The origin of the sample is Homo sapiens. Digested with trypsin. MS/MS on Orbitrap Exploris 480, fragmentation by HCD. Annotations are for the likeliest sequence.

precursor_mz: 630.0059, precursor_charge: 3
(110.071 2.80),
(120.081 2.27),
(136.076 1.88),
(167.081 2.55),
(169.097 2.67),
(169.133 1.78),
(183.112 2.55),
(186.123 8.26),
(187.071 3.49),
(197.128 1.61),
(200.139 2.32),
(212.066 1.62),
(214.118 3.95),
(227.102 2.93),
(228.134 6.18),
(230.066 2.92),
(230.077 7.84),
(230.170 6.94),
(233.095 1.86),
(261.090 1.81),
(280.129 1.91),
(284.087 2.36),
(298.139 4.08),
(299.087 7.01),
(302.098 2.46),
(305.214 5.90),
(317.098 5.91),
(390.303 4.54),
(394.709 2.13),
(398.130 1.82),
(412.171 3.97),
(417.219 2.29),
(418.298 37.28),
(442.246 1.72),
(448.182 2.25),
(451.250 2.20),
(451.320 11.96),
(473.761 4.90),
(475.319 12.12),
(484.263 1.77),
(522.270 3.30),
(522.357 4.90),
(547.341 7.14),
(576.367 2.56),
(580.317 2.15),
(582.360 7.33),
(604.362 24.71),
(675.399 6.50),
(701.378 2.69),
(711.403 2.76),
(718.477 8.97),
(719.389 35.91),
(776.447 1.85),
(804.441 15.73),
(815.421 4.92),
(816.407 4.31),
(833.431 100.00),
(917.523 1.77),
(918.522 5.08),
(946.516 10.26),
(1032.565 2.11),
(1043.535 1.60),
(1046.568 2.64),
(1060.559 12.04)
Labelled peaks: 451.320 = y1 +K[TMTpro]; 582.360 = y2 +M; 711.403 = y3 +E; 418.298 = b1 +[TMTpro]-I; 547.341 = b2 +E; 675.399 = b3 +Q; 804.441 = b4 +E; 917.523 = b5 +I; 1046.568 = b6 +E; 390.303 = a1; 776.447 = a4; 305.214 = cleaved tag
Sequence: [TMTpro]-IEQEIEMEMK[TMTpro]
Probability: 99%
Theoretical neutral mass: 1886.9979 Da; Share of listed intensity explained: 23%; Backbone bonds with an ion: 9 of 9; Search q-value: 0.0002; Organism: Homo sapiens; Residues whose order the peaks leave open: none